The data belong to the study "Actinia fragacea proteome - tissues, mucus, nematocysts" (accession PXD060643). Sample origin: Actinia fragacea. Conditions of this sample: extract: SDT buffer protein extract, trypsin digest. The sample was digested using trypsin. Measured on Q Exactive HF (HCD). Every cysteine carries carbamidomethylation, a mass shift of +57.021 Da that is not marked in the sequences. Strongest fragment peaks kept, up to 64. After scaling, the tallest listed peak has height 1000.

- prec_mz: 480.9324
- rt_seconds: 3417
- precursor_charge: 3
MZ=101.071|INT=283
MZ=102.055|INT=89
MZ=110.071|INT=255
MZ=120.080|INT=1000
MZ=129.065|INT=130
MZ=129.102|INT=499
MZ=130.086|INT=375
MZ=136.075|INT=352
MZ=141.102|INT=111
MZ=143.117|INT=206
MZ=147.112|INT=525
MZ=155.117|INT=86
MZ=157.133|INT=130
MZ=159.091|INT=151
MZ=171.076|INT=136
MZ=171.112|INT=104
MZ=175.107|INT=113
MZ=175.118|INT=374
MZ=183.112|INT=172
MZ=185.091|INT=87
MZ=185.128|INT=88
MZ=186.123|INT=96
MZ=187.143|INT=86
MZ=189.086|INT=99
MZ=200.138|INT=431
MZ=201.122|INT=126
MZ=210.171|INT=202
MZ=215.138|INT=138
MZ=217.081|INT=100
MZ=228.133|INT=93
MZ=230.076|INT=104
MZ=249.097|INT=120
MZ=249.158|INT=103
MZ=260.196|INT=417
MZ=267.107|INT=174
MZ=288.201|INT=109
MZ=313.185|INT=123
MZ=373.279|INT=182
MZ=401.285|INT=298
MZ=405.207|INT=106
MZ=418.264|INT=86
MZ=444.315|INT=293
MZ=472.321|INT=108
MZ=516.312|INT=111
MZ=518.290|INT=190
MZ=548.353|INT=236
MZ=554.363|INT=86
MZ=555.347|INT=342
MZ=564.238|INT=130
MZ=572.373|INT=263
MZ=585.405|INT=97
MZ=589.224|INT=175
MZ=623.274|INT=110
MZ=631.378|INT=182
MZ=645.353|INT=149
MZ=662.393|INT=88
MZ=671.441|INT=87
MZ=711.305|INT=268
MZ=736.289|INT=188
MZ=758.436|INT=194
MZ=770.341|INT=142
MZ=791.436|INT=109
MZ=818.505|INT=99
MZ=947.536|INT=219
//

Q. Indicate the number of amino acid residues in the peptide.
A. 12 residues in total.

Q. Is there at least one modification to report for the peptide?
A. None to report.

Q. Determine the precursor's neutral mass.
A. It is 1439.775 Da, since (m/z − 1.00728) × 3 gives that value.

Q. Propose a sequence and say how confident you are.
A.
1. NLEHEFVQAILK | 99%

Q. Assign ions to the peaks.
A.
- 147.112: y1
- 260.196: y2
- 373.279: y3
- 187.143: y3++
- 444.315: y4
- 572.373: y5
- 671.441: y6
- 818.505: y7
- 228.133: b2
- 623.274: b5
- 770.341: b6
- 129.102: y1-H2O
- 130.086: y1-NH3
- 555.347: y5-NH3
- 200.138: a2
- 313.185: QAI internal
- 101.071: immonium Q
- 102.055: immonium E
- 110.071: immonium H
- 120.080: immonium F

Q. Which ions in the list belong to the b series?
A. b2, b5 and b6.